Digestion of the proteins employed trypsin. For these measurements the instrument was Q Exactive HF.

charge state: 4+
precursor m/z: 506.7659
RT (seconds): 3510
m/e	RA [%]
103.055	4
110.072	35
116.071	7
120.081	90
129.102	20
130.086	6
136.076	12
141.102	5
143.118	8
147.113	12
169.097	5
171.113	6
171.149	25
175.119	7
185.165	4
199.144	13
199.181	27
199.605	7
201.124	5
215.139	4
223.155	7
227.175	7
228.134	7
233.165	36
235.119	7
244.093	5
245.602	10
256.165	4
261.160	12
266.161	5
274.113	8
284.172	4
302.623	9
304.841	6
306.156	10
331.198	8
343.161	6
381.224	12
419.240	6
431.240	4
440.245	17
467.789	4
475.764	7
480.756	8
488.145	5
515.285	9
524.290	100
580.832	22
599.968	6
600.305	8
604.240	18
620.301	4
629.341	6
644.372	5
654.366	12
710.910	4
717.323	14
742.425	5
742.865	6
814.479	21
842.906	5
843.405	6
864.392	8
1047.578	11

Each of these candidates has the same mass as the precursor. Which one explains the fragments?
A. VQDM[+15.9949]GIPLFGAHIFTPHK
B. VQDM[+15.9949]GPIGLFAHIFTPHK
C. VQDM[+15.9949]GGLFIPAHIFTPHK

Answer C: VQDM[+15.9949]GGLFIPAHIFTPHK. b and y ion matches: 9 for A, 9 for B and 17 for C.

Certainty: high
Labelled peaks: 147.113: y1+; 284.172: y2+; 381.224: y3+; 629.341: y5+; 742.425: y6+; 440.245: y7++; 475.764: y8++; 1047.578: y9+; 524.290: y9++; 580.832: y10++; 654.366: y11++; 710.910: y12++; 228.134: b2+; 343.161: b3+; 604.240: b6+; 717.323: b7+; 864.392: b8+; 129.102: y1-H2O+; 130.086: y1-NH3+; 266.161: y2-H2O+; 431.240: y7-H2O++; 515.285: y9-H2O++; 141.102: internal PA-CO; 143.118: internal GL-CO; 169.097: internal PA; 171.113: internal GL; 233.165: internal LF-CO; 235.119: internal PH; 244.093: internal QD; 261.160: internal LF; 306.156: internal PAH; 419.240: internal IPAH; 110.072: imm(H); 120.081: imm(F)